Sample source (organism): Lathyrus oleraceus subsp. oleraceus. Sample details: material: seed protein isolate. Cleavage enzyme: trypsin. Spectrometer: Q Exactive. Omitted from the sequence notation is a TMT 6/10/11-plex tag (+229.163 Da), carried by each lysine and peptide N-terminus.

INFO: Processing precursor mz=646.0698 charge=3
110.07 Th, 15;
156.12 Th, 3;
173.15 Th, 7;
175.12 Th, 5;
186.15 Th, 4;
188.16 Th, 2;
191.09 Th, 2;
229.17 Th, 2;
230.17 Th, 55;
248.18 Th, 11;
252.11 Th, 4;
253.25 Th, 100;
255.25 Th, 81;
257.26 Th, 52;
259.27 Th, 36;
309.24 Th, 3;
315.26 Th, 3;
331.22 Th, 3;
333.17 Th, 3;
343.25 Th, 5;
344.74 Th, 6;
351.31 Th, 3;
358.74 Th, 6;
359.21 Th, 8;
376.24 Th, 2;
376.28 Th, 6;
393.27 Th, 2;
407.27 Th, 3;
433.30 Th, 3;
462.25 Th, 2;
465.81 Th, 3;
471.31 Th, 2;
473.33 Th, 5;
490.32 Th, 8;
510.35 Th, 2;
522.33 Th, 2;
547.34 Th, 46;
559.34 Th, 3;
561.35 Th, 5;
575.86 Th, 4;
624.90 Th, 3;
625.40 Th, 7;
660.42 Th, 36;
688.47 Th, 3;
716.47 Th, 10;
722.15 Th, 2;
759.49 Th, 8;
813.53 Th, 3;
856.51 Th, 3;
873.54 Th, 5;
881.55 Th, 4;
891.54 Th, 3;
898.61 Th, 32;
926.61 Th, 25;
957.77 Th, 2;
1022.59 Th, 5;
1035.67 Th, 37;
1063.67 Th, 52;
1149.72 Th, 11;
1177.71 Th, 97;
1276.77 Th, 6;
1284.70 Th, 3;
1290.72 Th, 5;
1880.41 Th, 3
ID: EKPLHNVLGGGK - very high
Mods: only the fixed ones
Molecular formula: C79[13C]12H153N20[15N]3O22
Theoretical neutral mass: 1935.1874 Da
Precursor error: +0.1 ppm
Matched intensity: 55%
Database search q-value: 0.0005
Source protein: Reticulon-like protein (KIW84_070796, A0A9D4VHQ6)
Position in protein: 60-71
Species: Pisum sativum
Precursor neutral mass: 1935.188 Da
Residues the ladder does not order: none
Interpreted peaks:
mz,ion
376.28,y1
433.30,y2
490.32,y3
547.34,y4
660.42,y5
759.49,y6
873.54,y7
359.21,b1
716.47,b2
358.74,b2++
813.53,b3
407.27,b3++
926.61,b4
1063.67,b5
1177.71,b6
1276.77,b7
856.51,y7-NH3
331.22,a1
688.47,a2
898.61,a4
1035.67,a5
1149.72,a6
462.25,PLHN internal
110.07,imm H
230.17,cleaved tag